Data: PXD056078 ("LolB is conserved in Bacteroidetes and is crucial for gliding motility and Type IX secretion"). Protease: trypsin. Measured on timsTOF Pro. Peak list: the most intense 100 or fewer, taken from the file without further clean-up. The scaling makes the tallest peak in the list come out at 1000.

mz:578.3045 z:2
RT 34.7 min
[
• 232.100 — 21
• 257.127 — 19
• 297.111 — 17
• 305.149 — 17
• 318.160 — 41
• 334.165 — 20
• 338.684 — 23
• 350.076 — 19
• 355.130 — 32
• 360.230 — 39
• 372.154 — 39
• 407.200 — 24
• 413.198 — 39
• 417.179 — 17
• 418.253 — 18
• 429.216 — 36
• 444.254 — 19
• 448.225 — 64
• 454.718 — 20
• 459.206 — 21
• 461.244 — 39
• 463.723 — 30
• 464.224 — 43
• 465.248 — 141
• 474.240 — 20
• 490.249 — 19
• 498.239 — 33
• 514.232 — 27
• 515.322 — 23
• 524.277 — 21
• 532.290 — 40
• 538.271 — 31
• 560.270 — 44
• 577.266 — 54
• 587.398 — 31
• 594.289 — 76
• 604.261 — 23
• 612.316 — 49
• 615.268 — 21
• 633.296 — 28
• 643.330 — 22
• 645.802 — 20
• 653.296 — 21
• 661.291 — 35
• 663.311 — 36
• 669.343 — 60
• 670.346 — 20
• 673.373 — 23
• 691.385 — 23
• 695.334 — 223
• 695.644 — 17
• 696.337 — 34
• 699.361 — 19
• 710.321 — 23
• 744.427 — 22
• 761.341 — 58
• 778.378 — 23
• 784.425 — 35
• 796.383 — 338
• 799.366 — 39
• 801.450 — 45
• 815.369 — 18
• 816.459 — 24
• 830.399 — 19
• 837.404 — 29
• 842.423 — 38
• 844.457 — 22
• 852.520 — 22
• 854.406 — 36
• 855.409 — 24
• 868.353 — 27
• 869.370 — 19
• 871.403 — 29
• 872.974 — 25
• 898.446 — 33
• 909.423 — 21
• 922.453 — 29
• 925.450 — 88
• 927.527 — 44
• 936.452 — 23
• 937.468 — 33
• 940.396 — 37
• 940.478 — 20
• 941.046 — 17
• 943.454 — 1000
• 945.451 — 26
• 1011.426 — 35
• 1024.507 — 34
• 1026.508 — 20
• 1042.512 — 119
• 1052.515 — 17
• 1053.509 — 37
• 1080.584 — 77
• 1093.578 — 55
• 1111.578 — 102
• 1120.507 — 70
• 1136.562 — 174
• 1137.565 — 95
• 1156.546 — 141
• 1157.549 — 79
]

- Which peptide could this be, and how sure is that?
  - IVFTTEFGNK, confident, 99%

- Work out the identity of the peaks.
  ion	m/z
y8	943.454
y7	796.383
y6	695.334
y4	465.248
y9	1042.512
y8-H2O	925.450
y5	594.289
y4-NH3	448.225
b3	360.230
y9-H2O	1024.507
y6 M+1	696.337
y8-NH3++	463.723
y7-H2O	778.378

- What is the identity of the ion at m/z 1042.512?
  The peak at m/z 1042.512 belongs to y9, i.e. the last 9 residues (VFTTEFGNK), charge 1+.

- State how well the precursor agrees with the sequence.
  Compared with the calculated m/z (578.3059), the error amounts to -2.4 ppm.